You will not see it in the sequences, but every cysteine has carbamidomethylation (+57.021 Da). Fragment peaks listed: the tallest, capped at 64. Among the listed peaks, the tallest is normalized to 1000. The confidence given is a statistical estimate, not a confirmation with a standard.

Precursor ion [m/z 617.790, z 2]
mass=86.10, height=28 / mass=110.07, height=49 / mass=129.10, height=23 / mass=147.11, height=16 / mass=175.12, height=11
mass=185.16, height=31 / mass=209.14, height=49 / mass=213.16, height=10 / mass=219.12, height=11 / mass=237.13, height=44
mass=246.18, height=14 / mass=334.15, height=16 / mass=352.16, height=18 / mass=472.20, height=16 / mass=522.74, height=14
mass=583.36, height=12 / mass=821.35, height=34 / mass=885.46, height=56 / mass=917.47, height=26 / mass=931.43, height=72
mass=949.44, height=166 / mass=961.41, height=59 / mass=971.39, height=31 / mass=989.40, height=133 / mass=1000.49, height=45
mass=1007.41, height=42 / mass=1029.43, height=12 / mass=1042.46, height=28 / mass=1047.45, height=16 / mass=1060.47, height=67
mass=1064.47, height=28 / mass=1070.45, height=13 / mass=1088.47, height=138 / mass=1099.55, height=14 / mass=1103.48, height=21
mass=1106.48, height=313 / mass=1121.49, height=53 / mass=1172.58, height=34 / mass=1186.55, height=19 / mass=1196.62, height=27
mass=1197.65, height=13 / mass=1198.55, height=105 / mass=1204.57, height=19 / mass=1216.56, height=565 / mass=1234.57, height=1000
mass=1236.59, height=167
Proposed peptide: LGDGAAESLHVK and a calcium ion in place of two protons (+37.947 Da), position not fixed by the fragments
Conf.: 90%
Measured neutral mass: 1233.565 Da
Fragment matches:
mass=86.10, height=28 "Imm-L/I" / mass=110.07, height=49 "Imm-H" / mass=129.10, height=23 "y1-H2O" / mass=147.11, height=16 "y1" / mass=175.12, height=11 "n/a"
mass=185.16, height=31 "n/a" / mass=209.14, height=49 "n/a" / mass=213.16, height=10 "n/a" / mass=219.12, height=11 "n/a" / mass=237.13, height=44 "n/a"
mass=246.18, height=14 "y2" / mass=334.15, height=16 "n/a" / mass=352.16, height=18 "n/a" / mass=472.20, height=16 "n/a" / mass=522.74, height=14 "n/a"
mass=583.36, height=12 "y5" / mass=821.35, height=34 "n/a" / mass=885.46, height=56 "n/a" / mass=917.47, height=26 "n/a" / mass=931.43, height=72 "y9-H2O"
mass=949.44, height=166 "y9" / mass=961.41, height=59 "a10" / mass=971.39, height=31 "b10-H2O" / mass=989.40, height=133 "b10" / mass=1000.49, height=45 "n/a"
mass=1007.41, height=42 "n/a" / mass=1029.43, height=12 "n/a" / mass=1042.46, height=28 "n/a" / mass=1047.45, height=16 "y10-NH3" / mass=1060.47, height=67 "a11"
mass=1064.47, height=28 "y10" / mass=1070.45, height=13 "b11-H2O" / mass=1088.47, height=138 "b11" / mass=1099.55, height=14 "n/a" / mass=1103.48, height=21 "y11-H2O"
mass=1106.48, height=313 "n/a" / mass=1121.49, height=53 "y11" / mass=1172.58, height=34 "n/a" / mass=1186.55, height=19 "n/a" / mass=1196.62, height=27 "n/a"
mass=1197.65, height=13 "n/a" / mass=1198.55, height=105 "n/a" / mass=1204.57, height=19 "n/a" / mass=1216.56, height=565 "n/a" / mass=1234.57, height=1000 "parent"
mass=1236.59, height=167 "n/a"

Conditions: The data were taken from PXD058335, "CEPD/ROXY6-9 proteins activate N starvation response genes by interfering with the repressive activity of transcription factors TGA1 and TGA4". This sample is of Arabidopsis thaliana origin. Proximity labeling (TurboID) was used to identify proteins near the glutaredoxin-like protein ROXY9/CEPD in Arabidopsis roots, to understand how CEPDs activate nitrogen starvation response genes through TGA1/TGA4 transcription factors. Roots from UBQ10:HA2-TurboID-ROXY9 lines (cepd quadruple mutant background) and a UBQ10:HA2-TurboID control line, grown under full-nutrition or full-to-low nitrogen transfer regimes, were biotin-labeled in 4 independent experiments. Sample conditions: strain: Col-0; material: root; treatment: biotin 150 µM, 1 h; extract: streptavidin pull-down of biotinylated proteins. The sample was digested using trypsin. MS used: Q Exactive HF. Peaks come from MaxQuant's processed lists, in which most multiply charged fragments are given as 1+.